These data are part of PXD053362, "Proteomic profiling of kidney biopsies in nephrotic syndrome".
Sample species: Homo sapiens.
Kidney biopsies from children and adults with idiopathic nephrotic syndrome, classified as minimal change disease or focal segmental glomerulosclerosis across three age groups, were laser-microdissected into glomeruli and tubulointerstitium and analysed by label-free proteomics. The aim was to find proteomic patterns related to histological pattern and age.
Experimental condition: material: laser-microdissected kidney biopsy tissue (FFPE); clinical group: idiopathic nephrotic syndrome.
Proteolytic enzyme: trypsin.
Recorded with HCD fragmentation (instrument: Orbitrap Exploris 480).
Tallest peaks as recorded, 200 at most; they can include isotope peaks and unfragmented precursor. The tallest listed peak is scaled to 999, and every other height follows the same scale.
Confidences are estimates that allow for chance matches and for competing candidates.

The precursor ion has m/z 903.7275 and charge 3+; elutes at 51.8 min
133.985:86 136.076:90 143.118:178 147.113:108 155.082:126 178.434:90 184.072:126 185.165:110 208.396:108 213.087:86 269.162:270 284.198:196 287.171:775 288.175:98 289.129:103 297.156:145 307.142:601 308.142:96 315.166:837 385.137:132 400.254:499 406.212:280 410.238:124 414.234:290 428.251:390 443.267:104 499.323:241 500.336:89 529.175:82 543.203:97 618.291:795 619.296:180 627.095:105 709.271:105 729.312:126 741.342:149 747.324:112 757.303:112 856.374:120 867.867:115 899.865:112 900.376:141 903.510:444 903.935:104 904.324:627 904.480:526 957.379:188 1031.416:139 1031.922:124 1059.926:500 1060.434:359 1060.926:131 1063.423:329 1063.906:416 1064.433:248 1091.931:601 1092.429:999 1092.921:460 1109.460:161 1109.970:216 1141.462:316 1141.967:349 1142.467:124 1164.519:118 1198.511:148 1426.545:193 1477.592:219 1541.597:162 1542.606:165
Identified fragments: 147.113 y1+, 155.082 int. GP, 184.072 b3-H2O+, 213.087 int. PD, 284.198 int. GII, 287.171 a4+, 288.175 a4+ isotope, 297.156 b4-H2O+, 307.142 y2+, 308.142 y2+ isotope, 315.166 b4+, 385.137 int. GPDD, 400.254 a5+, 406.212 y3+, 410.238 b5-H2O+, 428.251 b5+, 618.291 y5+, 619.296 y5+ isotope, 729.312 y6-H2O+, 747.324 y6+, 867.867 y15-CH4SO++, 899.865 y15++, 957.379 y16++, 1031.416 y18-CH4SO++, 1031.922 y18-CH4SO++ isotope, 1059.926 y19-CH4SO++, 1060.434 y19-CH4SO++ isotope, 1063.423 y18++, 1091.931 y19++, 1092.429 y19++ isotope, 1109.460 y20-CH4SO++, 1109.970 y20-CH4SO++ isotope, 1141.462 y20++, 1141.967 y20++ isotope, 1142.467 y20++ 2nd isotope, 1164.519 y9+, 1426.545 y11+, 1477.592 y12-CH4SO+, 1541.597 y12+, 1542.606 y12+ isotope
Likeliest peptide: GSGIIVGPDDSAVDM(ox)DEC(cam)KEPDVC(cam)K
Confidence: 99%
PTMs: oxidation on M15, carbamidomethylation on C18 and carbamidomethylation on C24 | Elemental formula: C109H177N29O45S3 | Monoisotopic mass: 2708.1615 Da | Error: -0.3 ppm | Explained intensity: 66% | From protein: Fibrillin-1 (FBN1, P35555) | Protein positions: 2114-2138 | Protein's organism: Homo sapiens | Specificity: one end was not made by the enzyme | Residues the ladder does not order: G1-I4, P8-D9, S11-V13, M15-D16, E17-K19, P21-D22